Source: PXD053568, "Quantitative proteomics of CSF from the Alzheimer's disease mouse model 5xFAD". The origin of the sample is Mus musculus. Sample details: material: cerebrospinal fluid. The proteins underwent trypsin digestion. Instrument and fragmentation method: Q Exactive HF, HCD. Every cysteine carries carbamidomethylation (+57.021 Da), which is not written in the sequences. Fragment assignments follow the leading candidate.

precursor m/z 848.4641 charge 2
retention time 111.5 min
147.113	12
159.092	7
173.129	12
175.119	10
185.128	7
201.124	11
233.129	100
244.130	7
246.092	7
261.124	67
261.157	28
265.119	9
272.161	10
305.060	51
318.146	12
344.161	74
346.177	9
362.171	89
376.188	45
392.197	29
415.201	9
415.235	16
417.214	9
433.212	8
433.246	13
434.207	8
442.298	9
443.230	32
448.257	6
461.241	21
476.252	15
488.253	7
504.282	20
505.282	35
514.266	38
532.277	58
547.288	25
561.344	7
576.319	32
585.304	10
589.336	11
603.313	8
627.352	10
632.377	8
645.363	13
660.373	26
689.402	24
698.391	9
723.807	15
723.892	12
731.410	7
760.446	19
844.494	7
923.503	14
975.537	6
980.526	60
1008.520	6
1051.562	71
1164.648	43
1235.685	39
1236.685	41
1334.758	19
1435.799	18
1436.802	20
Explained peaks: 233.129 a2, 362.171 b3, 344.161 b3-18, 1051.562 y10, 261.124 b2, 980.526 y9, 532.277 b5, 1164.648 y11, 1236.685 y12+i, 1235.685 y12, 514.266 b5-18, 505.282 y4, 576.319 y5, 443.230 b4-18, 392.197 y3, 261.157 y2, 689.402 y6, 461.241 b4, 504.282 a5, 1436.802 y14+i, 1334.758 y13, 760.446 y7, 1435.799 y14, 923.503 y8, 645.363 b6, 433.246 a4, 147.113 y1, 173.129 int TV-28, 201.124 int TV, 627.352 b6-18, 272.161 int TVA, 698.391 b7-18, 265.119 int YT, 246.092 int MN, 244.130 y2-17, 185.128 int AI, 488.253 y4-17
Top hit: PYTVAIAGYALALMNK (99%)
Molecular formula: C79H126N18O21S
Precursor mass error: +4.2 ppm
Explained intensity: 75%
Species: Mus musculus
Residues whose order the peaks leave open: P1-Y2